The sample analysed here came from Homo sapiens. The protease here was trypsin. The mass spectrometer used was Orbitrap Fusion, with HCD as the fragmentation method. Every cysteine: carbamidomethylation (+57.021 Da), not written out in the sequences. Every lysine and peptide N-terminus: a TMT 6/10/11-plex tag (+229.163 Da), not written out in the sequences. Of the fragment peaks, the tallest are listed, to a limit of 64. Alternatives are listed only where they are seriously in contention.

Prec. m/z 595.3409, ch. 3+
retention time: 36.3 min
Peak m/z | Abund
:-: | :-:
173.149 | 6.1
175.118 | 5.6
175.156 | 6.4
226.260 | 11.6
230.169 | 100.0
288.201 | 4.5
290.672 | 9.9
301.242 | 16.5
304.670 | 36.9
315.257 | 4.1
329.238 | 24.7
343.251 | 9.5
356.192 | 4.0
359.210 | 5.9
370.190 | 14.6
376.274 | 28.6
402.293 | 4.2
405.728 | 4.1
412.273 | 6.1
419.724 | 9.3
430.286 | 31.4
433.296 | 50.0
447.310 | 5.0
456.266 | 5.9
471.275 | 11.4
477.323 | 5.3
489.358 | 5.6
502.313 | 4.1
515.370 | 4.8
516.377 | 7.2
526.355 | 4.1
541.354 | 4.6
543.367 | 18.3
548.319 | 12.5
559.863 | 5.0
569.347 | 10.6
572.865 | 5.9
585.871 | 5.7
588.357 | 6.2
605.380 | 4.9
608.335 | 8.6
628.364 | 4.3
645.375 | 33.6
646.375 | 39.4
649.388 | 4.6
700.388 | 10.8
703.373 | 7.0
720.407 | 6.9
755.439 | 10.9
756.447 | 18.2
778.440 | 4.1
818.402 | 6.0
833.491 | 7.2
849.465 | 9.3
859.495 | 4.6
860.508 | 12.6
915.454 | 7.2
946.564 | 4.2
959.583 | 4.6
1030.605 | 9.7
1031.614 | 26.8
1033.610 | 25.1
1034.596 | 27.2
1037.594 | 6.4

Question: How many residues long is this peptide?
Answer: Number of residues: 12.

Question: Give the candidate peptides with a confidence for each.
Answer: {"SPGHMVILDQTK": "99%"}

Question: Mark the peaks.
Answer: 230.169 [tag ion], 304.670 [b4^2], 370.190 [b5^2], 376.274 [y1], 419.724 [b6^2], 471.275 [b3], 477.323 [y2], 588.357 [y3-17], 605.380 [y3], 608.335 [b4], 720.407 [y4], 833.491 [y5]

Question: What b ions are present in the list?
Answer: b3, b4, b5 and b6.

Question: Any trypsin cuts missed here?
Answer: No.

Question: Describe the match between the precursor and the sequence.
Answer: Theoretical m/z 595.3429; mass error -3.3 ppm.

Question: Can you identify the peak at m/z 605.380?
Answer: The ion y3 gives the peak at m/z 605.380; it corresponds to the last 3 residues (QTK), charge 1+.